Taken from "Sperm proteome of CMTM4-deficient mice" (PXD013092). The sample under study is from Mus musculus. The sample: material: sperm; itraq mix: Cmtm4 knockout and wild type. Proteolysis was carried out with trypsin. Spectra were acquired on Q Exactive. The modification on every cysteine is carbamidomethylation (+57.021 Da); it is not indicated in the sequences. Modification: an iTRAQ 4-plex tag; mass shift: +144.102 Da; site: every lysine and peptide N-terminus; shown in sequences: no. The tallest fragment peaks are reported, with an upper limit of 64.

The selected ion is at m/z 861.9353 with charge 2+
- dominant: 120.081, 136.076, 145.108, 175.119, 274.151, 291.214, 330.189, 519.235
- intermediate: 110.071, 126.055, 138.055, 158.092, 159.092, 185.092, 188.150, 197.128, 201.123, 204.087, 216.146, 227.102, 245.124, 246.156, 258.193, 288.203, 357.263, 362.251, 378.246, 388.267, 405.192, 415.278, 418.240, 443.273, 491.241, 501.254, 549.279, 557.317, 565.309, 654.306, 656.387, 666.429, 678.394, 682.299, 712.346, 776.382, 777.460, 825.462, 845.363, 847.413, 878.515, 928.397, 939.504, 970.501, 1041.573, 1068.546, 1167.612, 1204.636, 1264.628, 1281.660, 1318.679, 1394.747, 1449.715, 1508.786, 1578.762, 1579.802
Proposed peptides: {"EMNYYTVLFGVSR": "99%"}
Molecular formula: C76[13C]3H119N18[15N]O22S
Calculated monoisotopic mass: 1721.8569 Da
Precursor error: -0.5 ppm
Share of listed intensity explained: 48%
Backbone bonds with an ion: 10 of 12
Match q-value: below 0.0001
Neutral mass: 1721.856 Da
Residues the ladder does not order: G10-S12
Labelled peaks: 175.119 is y1, 145.108 is tag ion, 136.076 is imm. Y, 274.151 is b1, 519.235 is b3, 120.081 is imm. F, 1041.573 is y9, 246.156 is a1, 878.515 is y8, 682.299 is b4, 654.306 is a4, 405.192 is b2, 1449.715 is y12, 1204.636 is y10, 158.092 is y1-NH3, 1318.679 is y11, 678.394 is y6, 565.309 is y5, 928.397 is b6-H2O, 245.124 is y2-NH3, 845.363 is b5, 777.460 is y7, 201.123 is internal TV, 418.240 is y4, 491.241 is a3